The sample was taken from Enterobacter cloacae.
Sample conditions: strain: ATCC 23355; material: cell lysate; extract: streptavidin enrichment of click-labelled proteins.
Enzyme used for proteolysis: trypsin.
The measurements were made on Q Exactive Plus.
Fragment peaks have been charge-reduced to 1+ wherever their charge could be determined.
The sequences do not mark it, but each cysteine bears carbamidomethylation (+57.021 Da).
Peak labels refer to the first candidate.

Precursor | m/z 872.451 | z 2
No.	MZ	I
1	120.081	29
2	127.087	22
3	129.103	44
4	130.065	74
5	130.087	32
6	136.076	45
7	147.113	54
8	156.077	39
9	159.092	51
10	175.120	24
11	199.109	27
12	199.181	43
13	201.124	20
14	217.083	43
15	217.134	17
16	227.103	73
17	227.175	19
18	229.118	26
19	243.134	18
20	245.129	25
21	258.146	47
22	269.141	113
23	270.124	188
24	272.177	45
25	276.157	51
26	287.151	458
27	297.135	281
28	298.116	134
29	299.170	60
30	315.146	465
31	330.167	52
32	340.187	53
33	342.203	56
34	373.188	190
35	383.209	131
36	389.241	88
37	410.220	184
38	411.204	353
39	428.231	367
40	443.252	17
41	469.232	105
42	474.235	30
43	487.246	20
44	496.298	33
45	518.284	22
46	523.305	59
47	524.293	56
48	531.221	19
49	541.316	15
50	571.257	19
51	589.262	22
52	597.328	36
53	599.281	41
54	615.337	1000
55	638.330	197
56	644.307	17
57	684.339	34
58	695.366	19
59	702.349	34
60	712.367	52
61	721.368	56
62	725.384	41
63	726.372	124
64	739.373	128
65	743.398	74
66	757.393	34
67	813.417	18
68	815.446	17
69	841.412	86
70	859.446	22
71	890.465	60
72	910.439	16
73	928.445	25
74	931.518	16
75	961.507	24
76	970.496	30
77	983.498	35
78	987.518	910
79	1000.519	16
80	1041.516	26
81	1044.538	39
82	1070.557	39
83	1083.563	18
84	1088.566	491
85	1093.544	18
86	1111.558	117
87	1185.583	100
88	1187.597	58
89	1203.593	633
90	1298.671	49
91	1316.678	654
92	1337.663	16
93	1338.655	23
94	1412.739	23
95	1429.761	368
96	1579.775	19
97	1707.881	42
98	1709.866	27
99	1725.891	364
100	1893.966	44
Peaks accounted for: {"y1 +K": 147.113, "y2 +E": 276.157, "y3 +L": 389.241, "y4 +E": 518.284, "y5 +P": 615.337, "y6 +Q": 743.398, "y7 +F": 890.465, "y8 +P": 987.518, "y9 +T": 1088.566, "y10 +D": 1203.593, "y11 +I": 1316.678, "y12 +I": 1429.761, "b2 +QW": 315.146, "b3 +I": 428.231, "b4 +I": 541.316, "b6 +DT": 757.393, "y1-H2O": 129.103, "y1-NH3": 130.087, "y2-H2O": 258.146, "y5-H2O": 597.328, "y6-H2O": 725.384, "y6-NH3": 726.372, "y8-NH3": 970.496, "y9-H2O": 1070.557, "y10-H2O": 1185.583, "y11-H2O": 1298.671, "y12-NH3": 1412.739, "b2-H2O": 297.135, "b2-NH3": 298.116, "b3-H2O": 410.220, "b3-NH3": 411.204, "b4-H2O": 523.305, "b4-NH3": 524.293, "b5-H2O": 638.330, "b6-H2O": 739.373, "b8-H2O": 983.498, "b9-H2O": 1111.558, "b11-H2O": 1337.663, "b13-H2O": 1579.775, "a2": 287.151, "int(TP)": 199.109, "int(II-CO)": 199.181, "int(ID-CO)": 201.124, "int(DT)": 217.083, "int(PF-CO)": 217.134, "int(PE)": 227.103, "int(II)": 227.175, "int(ID)": 229.118, "int(EL)": 243.134, "int(PF)": 245.129, "int(IDT)": 330.167, "int(PEL)": 340.187, "int(IID)": 342.203, "int(PFQ)": 373.188, "int(IIDT)": 443.252, "int(PELE)": 469.232, "int(TPFQ)": 474.235, "int(PFQPE)": 599.281, "int(PFQPEL)": 712.367, "imm(F)": 120.081, "imm(W)": 159.092}
First choice: QWIIDTPFQPELEK
P(correct): 0.99
Formula: C82H122N18O24; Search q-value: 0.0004; Order taken from the database: Q1-W2